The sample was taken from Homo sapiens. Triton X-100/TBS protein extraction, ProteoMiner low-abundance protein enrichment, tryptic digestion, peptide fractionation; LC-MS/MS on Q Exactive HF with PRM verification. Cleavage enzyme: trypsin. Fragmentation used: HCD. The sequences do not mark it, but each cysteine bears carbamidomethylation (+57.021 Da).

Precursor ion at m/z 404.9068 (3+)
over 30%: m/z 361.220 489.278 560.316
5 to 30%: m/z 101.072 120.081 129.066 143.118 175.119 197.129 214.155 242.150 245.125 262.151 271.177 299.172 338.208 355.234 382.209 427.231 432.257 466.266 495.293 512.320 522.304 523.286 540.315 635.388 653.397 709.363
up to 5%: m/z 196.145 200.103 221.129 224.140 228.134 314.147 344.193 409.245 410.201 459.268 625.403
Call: QLLAGGIAGAVSR
Estimated probability: 0.99
PTMs: none | Theoretical neutral mass: 1211.6986 Da | Explained intensity: 84% | Backbone bonds with an ion: 9 of 12 | Protein: Mitochondrial adenyl nucleotide antiporter SLC25A24 (SLC25A24, Q6NUK1) | Location: 197-209 | Species: Homo sapiens | Neutral mass: 1211.699 Da | Order taken from the database: Q1-L2, A4-G6
Annotation:
a1+ 101.07
internal-AG 129.07
y1+ 175.12
internal-AGA 200.10
a2+ 214.16
b2-H2O+ 224.14
internal-GGI 228.13
b2+ 242.15
y2-NH3+ 245.13
y2+ 262.15
internal-LAGG 299.17
b3-NH3+ 338.21
y3-NH3+ 344.19
b3+ 355.23
y3+ 361.22
b4-NH3+ 409.25
y4+ 432.26
b5-NH3+ 466.27
y5+ 489.28
a6+ 512.32
b6-H2O+ 522.30
b6-NH3+ 523.29
b6+ 540.32
y6+ 560.32
a7+ 625.40
b7-H2O+ 635.39
b7+ 653.40